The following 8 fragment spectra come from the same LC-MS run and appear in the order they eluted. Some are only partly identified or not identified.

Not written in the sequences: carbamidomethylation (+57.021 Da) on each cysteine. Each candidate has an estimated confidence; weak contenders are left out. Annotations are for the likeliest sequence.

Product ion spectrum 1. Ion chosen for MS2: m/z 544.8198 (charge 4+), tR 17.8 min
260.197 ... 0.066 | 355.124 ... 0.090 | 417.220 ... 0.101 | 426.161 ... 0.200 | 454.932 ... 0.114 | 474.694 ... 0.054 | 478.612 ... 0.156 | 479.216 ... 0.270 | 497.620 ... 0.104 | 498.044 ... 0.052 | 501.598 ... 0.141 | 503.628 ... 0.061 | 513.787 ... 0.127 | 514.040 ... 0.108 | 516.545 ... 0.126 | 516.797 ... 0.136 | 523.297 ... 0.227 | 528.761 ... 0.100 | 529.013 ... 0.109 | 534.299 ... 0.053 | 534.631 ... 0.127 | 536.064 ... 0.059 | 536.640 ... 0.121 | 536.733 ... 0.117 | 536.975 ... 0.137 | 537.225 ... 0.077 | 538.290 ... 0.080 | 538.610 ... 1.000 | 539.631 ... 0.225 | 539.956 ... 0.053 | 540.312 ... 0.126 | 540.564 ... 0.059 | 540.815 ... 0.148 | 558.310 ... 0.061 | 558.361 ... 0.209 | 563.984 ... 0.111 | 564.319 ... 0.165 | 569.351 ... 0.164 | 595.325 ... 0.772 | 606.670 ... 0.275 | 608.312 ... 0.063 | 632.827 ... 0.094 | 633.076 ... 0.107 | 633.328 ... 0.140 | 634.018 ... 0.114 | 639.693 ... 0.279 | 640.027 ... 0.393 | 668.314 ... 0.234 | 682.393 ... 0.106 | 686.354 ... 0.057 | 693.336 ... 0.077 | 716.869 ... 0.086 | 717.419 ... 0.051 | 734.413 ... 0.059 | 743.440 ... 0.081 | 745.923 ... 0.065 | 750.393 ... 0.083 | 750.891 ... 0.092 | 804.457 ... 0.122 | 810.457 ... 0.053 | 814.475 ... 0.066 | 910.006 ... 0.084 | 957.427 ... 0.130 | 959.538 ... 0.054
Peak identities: y2 +KL 260.197, y5 +AQV 558.361, y7 +GQ 743.440, y8 +A 814.475, y15++ 804.457, y15+++ 536.640, b6 569.351, b13+++ 454.932, b14++ +A 717.419, b14+++ 478.612, b15++ +G 745.923, b15+++ 497.620, b17+++ +QA 563.984, b18+++ +Q 606.670, b19+++ +V 639.693, b20+++ +K 682.393, prec-NH3++++ 540.564, y15+++ isotope 536.975, prec-NH3++++ isotope 540.815, b17+++ isotope 564.319, b19+++ isotope 640.027
Proposed sequence: GAKRGVPVKKPEDAGQAQVKL - 0.90
Monoisotopic mass: 2175.2488 Da | Error: +0.6 ppm | Observed mass: 2175.250 Da

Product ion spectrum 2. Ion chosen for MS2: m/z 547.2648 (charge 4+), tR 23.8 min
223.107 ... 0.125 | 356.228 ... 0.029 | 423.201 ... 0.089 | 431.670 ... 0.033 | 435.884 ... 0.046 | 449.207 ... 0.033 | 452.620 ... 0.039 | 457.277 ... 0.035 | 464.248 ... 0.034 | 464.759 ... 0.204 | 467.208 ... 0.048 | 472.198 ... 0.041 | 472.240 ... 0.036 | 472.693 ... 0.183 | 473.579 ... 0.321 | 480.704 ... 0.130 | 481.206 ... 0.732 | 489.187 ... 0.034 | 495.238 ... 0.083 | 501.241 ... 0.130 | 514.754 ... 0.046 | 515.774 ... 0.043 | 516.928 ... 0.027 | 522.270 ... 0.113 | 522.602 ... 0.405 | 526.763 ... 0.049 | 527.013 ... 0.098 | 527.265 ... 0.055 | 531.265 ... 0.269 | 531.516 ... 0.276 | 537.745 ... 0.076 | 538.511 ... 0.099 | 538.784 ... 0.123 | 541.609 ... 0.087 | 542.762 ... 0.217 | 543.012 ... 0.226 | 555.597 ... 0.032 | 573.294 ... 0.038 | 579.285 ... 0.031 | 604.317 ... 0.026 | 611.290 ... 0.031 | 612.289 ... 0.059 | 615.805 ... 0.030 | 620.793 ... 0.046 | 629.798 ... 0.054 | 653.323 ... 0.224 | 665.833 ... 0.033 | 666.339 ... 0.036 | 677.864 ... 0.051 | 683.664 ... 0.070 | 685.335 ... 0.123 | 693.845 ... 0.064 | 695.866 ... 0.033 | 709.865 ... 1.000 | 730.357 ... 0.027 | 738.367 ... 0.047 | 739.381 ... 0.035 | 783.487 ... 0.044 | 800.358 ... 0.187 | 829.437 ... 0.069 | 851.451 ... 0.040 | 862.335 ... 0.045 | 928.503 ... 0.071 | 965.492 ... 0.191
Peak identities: y3 +TRM[Oxidation] 423.201, y4 +V 522.270, y5 +Y 685.335, y6 +D 800.358, y11++ 665.833, y12++ +E 730.357, y18+++ 683.664, b12++ 629.798, b13++ +K 693.845, b14+++ +D 501.241, b15+++ +Y 555.597, b12-H2O++ 620.793, prec-CH4SO++++ 531.265, prec-H2O++++ 542.762, prec-NH3++++ 543.012, prec-CH4SO++++ isotope 531.516, y11++ isotope 666.339
Proposed sequence: HSTKSGEETTSLKDYVTRM[Oxidation] - 0.90
Monoisotopic mass: 2185.0321 Da | Error: -0.9 ppm | Observed mass: 2185.030 Da

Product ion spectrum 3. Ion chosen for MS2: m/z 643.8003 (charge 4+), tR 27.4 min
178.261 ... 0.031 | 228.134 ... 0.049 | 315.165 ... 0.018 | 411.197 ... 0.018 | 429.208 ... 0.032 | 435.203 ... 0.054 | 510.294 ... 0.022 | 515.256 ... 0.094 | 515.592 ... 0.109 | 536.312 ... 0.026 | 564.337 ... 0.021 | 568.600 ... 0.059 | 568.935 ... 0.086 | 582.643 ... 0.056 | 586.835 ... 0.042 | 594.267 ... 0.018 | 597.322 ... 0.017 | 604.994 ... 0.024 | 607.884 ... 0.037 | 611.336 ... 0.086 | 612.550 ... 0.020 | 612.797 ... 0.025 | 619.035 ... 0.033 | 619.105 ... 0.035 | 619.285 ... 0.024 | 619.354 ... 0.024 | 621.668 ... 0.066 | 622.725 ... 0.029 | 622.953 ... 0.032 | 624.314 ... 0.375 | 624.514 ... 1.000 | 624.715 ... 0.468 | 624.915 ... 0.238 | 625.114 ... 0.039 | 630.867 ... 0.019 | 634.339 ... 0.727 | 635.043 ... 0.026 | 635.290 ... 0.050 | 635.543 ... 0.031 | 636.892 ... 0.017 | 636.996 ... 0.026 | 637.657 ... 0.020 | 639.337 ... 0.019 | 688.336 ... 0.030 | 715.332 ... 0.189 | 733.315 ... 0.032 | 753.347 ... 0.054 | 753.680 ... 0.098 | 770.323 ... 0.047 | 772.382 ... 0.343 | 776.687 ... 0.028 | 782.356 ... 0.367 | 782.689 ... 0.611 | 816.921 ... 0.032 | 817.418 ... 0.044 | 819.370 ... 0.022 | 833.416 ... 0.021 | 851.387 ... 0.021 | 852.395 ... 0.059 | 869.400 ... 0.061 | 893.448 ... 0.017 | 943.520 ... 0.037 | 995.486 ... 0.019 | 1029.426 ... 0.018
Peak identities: y12++ 688.336, y14++ +PA 772.382, y14+++ 515.256, y15++ +C 852.395, y15+++ 568.600, y19+++ 715.332, y20+++ +N 753.347, y21+++ +S 782.356, y22++++ +Q 619.035, b2 +VQ 228.134, b3 +S 315.165, b4 +N 429.208, b7 +PDE 770.323, b8 +V 869.400, b9 +C 1029.426, b4-H2O 411.197, b8-H2O 851.387, y14+++ isotope 515.592, y15+++ isotope 568.935, y22++++ isotope 619.285, y20+++ isotope 753.680, y21+++ isotope 782.689
Proposed sequence: VQSNPDEVCPAGWKPGDKTM[Oxidation]KPD - 0.80
Observed mass: 2571.172 Da

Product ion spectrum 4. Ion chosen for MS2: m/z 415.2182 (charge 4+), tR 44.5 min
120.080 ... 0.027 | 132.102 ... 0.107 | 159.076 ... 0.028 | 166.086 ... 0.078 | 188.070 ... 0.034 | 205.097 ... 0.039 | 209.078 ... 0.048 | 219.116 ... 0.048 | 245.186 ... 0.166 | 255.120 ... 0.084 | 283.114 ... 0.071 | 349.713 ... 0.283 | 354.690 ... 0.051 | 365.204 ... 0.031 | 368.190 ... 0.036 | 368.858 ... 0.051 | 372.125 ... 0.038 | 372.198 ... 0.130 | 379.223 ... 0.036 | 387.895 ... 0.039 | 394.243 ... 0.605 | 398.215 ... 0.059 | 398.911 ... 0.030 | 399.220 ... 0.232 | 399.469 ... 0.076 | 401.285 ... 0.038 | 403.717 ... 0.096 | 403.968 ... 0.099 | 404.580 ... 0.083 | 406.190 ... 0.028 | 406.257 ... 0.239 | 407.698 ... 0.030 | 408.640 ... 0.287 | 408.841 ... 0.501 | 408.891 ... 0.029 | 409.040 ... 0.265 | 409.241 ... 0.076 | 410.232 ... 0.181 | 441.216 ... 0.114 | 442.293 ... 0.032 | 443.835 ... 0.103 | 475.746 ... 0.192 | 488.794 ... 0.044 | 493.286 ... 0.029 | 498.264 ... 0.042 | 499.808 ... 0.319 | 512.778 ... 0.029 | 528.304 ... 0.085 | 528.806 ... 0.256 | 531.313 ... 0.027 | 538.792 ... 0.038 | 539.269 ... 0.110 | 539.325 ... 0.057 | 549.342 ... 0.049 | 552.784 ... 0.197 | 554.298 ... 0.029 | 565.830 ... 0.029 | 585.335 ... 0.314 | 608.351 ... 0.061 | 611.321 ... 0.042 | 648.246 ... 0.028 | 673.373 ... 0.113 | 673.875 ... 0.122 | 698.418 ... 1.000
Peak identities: y1 +F 166.086, y3 +KM[Oxidation] 441.216, y4 +I 554.298, y5 +G 611.321, y6++ +P 354.690, b8++ 475.746, b10++ +PG 552.784, b10+++ 368.858, b12++ +IK 673.373, b13+++ +M[Oxidation] 498.264, b5-NH3 539.325, prec-CH4SO++++ 399.220, F immonium 120.080, prec-CH4SO++++ isotope 399.469, b12++ isotope 673.875
Proposed sequence: GRKLTCSFPGIKM[Oxidation]F - 0.90
Monoisotopic mass: 1656.8480 Da | Error: -2.6 ppm | Observed mass: 1656.844 Da

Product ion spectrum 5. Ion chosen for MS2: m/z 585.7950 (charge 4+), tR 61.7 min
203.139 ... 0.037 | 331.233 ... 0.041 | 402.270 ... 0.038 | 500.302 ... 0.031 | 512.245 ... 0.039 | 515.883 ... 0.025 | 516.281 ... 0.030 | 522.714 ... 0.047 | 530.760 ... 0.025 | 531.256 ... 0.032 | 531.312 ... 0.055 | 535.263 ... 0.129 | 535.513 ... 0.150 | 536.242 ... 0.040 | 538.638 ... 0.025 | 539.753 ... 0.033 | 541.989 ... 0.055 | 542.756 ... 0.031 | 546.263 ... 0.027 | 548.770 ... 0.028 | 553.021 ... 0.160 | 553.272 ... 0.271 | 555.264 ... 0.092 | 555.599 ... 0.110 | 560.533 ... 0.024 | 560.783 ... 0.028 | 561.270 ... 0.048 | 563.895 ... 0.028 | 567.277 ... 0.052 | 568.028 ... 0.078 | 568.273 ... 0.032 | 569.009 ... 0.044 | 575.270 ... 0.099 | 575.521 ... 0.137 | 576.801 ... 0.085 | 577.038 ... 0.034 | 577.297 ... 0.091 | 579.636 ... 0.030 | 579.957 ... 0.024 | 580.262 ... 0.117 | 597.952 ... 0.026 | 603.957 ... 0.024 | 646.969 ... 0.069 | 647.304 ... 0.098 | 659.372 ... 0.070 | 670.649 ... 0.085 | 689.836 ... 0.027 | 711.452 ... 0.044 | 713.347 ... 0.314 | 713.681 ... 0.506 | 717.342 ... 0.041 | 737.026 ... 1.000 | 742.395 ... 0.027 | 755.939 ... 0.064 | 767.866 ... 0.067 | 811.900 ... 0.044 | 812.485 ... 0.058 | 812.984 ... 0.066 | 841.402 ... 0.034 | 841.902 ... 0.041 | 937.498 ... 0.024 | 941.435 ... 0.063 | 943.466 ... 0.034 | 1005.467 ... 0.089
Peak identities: y2 +AL 203.139, y3 +K 331.233, y4 +A 402.270, y5 +E 531.312, y6 +Q 659.372, b12++ 717.342, b13++ +T 767.866, b13+++ 512.245, b14++ +F 841.402, b14+++ 561.270, b15+++ +Q 603.957, b16+++ +E 646.969, b17++ +A 1005.467, b17+++ 670.649, b18+++ +K 713.347, b19+++ +A 737.026, b16+++ isotope 647.304, b18+++ isotope 713.681, b14++ isotope 841.902
Proposed sequence: RDYPRPAFETAETFQEAKAL - 0.90
Monoisotopic mass: 2339.1546 Da | Error: -1.6 ppm | Observed mass: 2339.151 Da

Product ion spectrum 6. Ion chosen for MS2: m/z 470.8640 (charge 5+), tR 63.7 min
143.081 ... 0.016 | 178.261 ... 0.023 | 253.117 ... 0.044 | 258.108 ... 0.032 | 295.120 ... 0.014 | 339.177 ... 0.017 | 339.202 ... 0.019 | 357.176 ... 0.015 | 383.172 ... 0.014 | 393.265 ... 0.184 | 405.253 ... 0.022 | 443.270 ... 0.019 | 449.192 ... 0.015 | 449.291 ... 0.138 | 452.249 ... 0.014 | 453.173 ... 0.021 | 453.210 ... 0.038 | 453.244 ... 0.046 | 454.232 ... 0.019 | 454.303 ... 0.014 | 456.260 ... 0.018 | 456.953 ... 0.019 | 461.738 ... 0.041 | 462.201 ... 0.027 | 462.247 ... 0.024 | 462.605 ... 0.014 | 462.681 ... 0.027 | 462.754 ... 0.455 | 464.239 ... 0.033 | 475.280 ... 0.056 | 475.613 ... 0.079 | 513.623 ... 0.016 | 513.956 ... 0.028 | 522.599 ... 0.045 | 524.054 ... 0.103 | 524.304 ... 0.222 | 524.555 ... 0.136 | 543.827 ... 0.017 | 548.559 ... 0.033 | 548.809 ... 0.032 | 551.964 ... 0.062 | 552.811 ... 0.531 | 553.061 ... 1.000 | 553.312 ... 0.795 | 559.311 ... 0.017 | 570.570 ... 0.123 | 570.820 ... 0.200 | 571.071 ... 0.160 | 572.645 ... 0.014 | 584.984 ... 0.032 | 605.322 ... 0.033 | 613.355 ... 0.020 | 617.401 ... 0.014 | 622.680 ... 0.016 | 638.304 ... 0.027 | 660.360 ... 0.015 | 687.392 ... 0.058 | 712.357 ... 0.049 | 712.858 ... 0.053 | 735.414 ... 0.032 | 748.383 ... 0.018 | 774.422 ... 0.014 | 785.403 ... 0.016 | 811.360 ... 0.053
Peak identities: y7++ 393.265, y10++ +SVD 543.827, y13+++ +SHI 475.280, y14+++ +D 513.623, y15+++ +D 551.964, y16+++ +V 584.984, y17+++ +I 622.680, b2 +AA 143.081, b3 +D 258.108, b4 +V 357.176, b9++ 464.239, b15+++ 522.599, y13+++ isotope 475.613, y14+++ isotope 513.956
Proposed sequence: AADVKIVDDSHISVDGKQIKIV - 0.90
Monoisotopic mass: 2349.2904 Da | Error: -2.9 ppm | Observed mass: 2349.284 Da

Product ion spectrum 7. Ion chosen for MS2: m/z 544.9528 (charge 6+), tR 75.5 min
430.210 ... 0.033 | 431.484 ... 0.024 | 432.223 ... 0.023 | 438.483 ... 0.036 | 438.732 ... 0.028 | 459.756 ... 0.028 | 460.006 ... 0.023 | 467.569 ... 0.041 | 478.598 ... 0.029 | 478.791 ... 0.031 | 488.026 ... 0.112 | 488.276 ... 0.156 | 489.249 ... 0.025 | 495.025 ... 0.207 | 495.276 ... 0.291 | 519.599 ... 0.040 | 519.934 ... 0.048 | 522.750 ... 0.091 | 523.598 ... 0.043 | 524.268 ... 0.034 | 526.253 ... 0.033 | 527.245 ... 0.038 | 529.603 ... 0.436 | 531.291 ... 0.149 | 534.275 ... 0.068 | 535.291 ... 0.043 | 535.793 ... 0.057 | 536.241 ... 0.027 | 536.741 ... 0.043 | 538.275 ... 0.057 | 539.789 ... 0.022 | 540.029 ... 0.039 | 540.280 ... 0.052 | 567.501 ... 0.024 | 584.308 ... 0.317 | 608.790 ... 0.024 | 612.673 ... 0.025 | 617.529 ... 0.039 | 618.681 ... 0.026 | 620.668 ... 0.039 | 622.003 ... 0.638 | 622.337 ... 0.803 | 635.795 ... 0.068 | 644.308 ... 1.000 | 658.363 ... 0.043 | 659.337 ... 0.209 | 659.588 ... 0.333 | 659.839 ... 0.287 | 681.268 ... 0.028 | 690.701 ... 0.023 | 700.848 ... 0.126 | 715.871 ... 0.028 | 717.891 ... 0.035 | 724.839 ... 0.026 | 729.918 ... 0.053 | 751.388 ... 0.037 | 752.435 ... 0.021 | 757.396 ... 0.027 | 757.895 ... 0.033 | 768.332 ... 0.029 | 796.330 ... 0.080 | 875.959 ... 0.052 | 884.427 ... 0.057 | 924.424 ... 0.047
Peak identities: y3 +HLY 432.223, y4 +V 531.291, y10++ 608.790, y11++ +A 644.308, y12++ +I 700.848, y12+++ 467.569, y13++ +I 757.396, b14++ 875.959, b14+++ 584.308, b15+++ +I 622.003, y11-NH3++ 635.795, b7-H2O++ 430.210, b15+++ isotope 622.337, y13++ isotope 757.895
Proposed sequence: VEKYVEEPRHIEIQIIADHYGNVVHLY via the M+1 peak - 0.60
Observed mass: 3263.673 Da (M+1 peak)

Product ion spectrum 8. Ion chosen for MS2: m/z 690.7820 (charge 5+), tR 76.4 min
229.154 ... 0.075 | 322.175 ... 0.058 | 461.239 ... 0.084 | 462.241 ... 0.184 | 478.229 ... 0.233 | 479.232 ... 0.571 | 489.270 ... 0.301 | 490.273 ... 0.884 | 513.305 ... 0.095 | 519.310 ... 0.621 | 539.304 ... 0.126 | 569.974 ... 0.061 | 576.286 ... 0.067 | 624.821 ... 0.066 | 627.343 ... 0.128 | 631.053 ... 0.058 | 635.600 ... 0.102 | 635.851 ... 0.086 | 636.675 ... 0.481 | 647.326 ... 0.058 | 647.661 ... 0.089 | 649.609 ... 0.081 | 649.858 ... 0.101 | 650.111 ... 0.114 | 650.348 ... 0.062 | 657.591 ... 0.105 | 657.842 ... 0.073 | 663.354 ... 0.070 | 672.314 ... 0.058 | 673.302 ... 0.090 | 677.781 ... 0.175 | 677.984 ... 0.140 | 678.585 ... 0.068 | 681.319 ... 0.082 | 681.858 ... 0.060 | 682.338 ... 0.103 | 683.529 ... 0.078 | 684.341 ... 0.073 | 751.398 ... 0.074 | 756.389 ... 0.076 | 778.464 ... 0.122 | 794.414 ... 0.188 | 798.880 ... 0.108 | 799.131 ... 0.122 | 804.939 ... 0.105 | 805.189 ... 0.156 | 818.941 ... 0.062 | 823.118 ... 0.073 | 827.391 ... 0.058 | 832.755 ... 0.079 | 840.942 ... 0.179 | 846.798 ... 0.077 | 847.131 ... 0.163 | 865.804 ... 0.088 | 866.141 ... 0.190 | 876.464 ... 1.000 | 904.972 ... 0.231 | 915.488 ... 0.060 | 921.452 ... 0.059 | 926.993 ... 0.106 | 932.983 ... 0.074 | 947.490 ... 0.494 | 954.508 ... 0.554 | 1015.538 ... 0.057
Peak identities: -
Proposed sequence: none found
Observed mass: 3448.874 Da

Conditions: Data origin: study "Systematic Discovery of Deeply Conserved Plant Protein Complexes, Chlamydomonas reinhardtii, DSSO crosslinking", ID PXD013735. The sample was obtained from Chlamydomonas reinhardtii. Recorded for this sample: run type: fraction series; strain: UTEX 90; material: whole-cell native extract; treatment: DSSO crosslinking (0.5 mM, 1 hour); extract: size exclusion chromatography fraction of native extract; fraction: SEC fraction 19. The proteins had been digested by chymotrypsin. The measurements used Orbitrap Fusion Lumos as the mass spectrometer and CID for fragmentation.